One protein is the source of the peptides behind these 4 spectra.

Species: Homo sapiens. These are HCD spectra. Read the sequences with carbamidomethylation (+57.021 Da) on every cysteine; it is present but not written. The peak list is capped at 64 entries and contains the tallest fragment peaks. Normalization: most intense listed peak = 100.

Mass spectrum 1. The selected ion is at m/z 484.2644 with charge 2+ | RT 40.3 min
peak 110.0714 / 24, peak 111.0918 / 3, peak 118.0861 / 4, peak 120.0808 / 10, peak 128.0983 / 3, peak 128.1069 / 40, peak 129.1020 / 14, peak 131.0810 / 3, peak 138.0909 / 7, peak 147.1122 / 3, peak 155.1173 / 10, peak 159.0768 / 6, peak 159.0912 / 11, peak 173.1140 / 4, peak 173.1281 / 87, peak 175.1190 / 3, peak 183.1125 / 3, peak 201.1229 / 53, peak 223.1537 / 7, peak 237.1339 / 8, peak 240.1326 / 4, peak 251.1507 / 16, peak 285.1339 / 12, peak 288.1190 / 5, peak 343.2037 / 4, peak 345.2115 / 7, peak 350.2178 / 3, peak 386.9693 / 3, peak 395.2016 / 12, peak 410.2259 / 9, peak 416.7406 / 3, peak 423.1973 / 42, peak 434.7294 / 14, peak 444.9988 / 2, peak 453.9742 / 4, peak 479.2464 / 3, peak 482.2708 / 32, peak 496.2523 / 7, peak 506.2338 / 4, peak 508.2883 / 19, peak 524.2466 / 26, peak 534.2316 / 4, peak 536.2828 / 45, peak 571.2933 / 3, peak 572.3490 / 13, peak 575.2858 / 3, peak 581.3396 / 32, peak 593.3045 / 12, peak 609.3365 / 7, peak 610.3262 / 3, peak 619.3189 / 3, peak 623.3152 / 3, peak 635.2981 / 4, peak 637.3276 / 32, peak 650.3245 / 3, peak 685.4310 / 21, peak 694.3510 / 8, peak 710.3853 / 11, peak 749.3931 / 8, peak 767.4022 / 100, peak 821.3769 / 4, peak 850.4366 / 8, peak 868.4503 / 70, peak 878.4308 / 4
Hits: {"VTGEVHIGGV": "high"}
Fragment ions:
110.0714  imm(H)
118.0861  y1
131.0810  internal TG-CO
159.0768  internal TG
173.1281  a2
183.1125  b2-H2O
201.1229  b2
223.1537  internal HI-CO
237.1339  internal VH
240.1326  b3-H2O
251.1507  internal HI
288.1190  internal TGE
345.2115  y4
350.2178  internal VHI
423.1973  internal GEVH
434.7294  y9++
482.2708  y5
581.3396  y6
623.3152  b6
710.3853  y7
749.3931  y8-H2O
767.4022  y8
850.4366  b9
868.4503  y9

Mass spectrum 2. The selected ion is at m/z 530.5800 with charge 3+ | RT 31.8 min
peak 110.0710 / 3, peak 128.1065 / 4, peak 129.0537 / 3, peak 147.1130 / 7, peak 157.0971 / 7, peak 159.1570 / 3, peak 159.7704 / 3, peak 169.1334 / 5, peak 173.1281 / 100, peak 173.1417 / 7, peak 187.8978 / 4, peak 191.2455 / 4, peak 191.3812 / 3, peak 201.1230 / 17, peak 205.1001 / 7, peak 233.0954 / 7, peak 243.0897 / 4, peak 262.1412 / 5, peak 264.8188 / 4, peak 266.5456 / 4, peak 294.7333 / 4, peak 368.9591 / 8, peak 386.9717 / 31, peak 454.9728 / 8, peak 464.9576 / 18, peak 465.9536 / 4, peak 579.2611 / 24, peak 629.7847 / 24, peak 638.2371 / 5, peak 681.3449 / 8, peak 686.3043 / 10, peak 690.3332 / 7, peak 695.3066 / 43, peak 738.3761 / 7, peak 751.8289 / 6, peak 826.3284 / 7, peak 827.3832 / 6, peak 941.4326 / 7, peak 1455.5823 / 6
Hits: {"SIMTSENHLNNSDK": "high"}
Fragment ions:
110.0710  imm(H)
147.1130  y1
173.1281  a2
201.1230  b2
205.1001  internal MT-CO
233.0954  internal MT
262.1412  y2
579.2611  y10++
629.7847  y11++
686.3043  y12-H2O++
690.3332  y6
695.3066  y12++
941.4326  y8

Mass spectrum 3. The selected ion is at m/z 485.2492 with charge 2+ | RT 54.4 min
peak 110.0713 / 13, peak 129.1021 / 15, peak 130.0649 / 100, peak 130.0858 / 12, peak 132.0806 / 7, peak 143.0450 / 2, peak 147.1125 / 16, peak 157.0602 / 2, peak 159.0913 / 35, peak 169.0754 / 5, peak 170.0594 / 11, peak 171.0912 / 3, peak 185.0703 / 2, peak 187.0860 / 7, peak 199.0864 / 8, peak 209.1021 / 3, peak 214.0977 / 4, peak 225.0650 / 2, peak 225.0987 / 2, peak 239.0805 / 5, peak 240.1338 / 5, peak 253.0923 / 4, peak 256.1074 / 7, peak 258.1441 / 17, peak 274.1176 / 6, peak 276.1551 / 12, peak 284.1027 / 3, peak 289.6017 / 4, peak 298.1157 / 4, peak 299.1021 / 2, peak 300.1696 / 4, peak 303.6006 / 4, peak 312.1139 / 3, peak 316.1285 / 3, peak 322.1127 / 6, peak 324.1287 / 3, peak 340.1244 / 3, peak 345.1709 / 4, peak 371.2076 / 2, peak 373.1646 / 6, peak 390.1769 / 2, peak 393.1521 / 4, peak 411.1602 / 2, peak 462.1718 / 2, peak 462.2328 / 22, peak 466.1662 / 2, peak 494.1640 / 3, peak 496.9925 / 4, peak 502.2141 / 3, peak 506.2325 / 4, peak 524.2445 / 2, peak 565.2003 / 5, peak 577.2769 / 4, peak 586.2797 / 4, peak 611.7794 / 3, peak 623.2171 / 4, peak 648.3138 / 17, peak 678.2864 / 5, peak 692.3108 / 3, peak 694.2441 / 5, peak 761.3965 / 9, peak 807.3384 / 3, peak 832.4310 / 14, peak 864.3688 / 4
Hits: {"HALWWEK": "high"}
Fragment ions:
110.0713  imm(H)
129.1021  y1-H2O
130.0858  y1-NH3
147.1125  y1
159.0913  imm(W)
209.1021  b2
258.1441  y2-H2O
276.1551  y2
371.2076  internal ALW
462.2328  y3
648.3138  y4
761.3965  y5
832.4310  y6

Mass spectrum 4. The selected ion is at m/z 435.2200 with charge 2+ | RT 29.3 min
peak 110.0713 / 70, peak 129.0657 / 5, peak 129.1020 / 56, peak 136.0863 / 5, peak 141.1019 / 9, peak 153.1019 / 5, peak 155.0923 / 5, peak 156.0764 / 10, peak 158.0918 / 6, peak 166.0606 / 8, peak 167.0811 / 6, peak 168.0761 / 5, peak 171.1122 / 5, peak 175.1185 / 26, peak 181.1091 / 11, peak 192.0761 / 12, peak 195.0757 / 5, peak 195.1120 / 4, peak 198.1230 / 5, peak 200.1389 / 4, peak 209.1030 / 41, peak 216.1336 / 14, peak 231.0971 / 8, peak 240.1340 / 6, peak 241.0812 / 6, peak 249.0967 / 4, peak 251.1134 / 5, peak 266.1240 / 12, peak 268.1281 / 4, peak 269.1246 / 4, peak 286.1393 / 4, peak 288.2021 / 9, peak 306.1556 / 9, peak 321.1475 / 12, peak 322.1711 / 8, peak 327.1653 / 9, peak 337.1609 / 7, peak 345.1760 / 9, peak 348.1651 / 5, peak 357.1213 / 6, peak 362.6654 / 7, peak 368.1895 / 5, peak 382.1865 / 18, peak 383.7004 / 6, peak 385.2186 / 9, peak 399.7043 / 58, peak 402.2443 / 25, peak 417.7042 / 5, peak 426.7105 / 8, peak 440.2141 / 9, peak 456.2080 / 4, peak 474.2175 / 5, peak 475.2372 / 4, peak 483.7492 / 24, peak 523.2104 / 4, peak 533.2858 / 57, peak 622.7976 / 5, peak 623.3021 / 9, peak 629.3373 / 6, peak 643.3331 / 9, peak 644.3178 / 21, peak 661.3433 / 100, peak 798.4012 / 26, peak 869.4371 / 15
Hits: {"AHQMNLR": "fairly high"}
Fragment ions:
110.0713  imm(H)
158.0918  y1-NH3
175.1185  y1
181.1091  a2
209.1030  b2
266.1240  internal HQ
288.2021  y2
337.1609  b3
348.1651  b6++
385.2186  y3-NH3
399.7043  y6++
402.2443  y3
426.7105  prec-NH3++
533.2858  y4
644.3178  y5-NH3
661.3433  y5
798.4012  y6
869.4371  prec

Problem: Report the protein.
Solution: Fermitin family homolog 2 (FERMT2, Q96AC1).

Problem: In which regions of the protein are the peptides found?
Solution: VTGEVHIGGV (35-44), HALWWEK (61-67), SIMTSENHLNNSDK (328-341), AHQMNLR (418-424).

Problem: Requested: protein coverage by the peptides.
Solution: The peptides include 38 of the 680 residues of the protein (6%).